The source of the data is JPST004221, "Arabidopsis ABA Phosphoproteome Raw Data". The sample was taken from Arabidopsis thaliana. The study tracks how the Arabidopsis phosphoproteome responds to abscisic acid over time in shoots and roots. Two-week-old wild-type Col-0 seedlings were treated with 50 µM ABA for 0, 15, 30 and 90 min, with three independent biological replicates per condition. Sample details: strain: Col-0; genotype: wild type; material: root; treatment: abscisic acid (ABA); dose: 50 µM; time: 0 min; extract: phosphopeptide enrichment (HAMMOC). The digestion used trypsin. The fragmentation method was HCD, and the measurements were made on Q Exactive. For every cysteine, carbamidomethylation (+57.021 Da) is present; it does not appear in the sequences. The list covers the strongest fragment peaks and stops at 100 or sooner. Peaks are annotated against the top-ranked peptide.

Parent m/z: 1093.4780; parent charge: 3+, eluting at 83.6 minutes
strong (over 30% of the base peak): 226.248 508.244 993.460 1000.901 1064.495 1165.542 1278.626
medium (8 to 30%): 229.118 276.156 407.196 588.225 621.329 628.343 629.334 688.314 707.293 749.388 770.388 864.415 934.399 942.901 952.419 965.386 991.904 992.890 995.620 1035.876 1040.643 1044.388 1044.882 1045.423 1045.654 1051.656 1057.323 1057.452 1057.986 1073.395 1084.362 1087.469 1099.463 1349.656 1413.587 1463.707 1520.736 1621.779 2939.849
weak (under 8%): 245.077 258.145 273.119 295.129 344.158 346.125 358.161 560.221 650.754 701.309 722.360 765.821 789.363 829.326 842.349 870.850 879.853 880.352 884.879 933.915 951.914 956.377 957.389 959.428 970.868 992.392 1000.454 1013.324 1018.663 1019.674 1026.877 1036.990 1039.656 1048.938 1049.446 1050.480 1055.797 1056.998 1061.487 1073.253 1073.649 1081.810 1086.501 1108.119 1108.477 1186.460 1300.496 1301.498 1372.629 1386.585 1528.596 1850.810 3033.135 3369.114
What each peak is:
229.118  b2
245.077  int(DE)
258.145  y2-H2O
273.119  int(TGN)
276.156  y2
344.158  int(TGNA)
346.125  int(DET)
358.161  b3
407.196  y3
508.244  y4
560.221  b5
621.329  y5
650.754  b11(2+)
688.314  b6
707.293  b12(2+)
749.388  y6
789.363  b7
829.326  b14(2+)
864.415  y7
870.850  b15-H2O(2+)
879.853  b15(2+)
880.352  b15(2+) 13C
951.914  b18-H3PO4(2+)
952.419  b18-H3PO4(2+) 13C
959.428  b9-H3PO4
965.386  b17(2+)
991.904  b18-H2O(2+)
992.392  b18-NH3(2+)
992.890  b18-NH3(2+) 13C
993.460  y8
1000.901  b18(2+)
1048.938  b19-NH3(2+)
1049.446  b19-NH3(2+) 13C
1057.452  b19(2+)
1064.495  y9
1087.469  precursor-H2O(3+)
1099.463  b20-NH3(2+)
1165.542  y10
1186.460  b10
1278.626  y11
1300.496  b11
1301.498  b11 13C
1349.656  y12
1413.587  b12
1463.707  y13
1520.736  y14
1528.596  b13
1621.779  y15
Potential peptides:
#1 IDESDKTS[Phospho]TENIDETGNALTAEDQLTMEK (confidence 85%)
#2 IDESDKTST[Phospho]ENIDETGNALTAEDQLTMEK (confidence 10%)
These differ only in where the modification sits.
Measured neutral mass: 3277.412 Da; Stretches of unproven order: I1-D2, S4-D5, S8-E10, E28-K29